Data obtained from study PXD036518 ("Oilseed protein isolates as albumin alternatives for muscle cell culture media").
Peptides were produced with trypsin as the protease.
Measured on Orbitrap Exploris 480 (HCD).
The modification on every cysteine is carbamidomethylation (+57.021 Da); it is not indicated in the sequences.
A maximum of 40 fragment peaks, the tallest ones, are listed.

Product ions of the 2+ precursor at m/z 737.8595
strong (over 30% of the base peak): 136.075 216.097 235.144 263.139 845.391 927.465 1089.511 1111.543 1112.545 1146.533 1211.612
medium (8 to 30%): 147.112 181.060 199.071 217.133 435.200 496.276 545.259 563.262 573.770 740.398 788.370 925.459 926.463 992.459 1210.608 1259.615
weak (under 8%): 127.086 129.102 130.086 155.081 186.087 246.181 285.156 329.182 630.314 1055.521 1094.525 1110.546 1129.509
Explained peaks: int GP-CO 127.086; y1-H2O 129.102; y1-NH3 130.086; y1 147.112; int GP 155.081; b2-NH3 199.071; b2 216.097; b3 329.182; y3 435.200; y9 2+ 545.259; y4 563.262; y10 2+ 573.770; y6 788.370; y7 845.391; y8 992.459; y9 1089.511; y10-NH3 1129.509; y10 1146.533; y11 1259.615
Candidates, best first:
1. SQIGPFGPQQCQK	99%
Molecular formula: C63H99N19O20S | Mass error: +0.7 ppm | Intensity explained: 49% | Bond coverage: 9 of 12 | Cleavage: one end was not made by the enzyme | Order not shown by the fragments: S1-Q2, P8-Q9, C11-Q12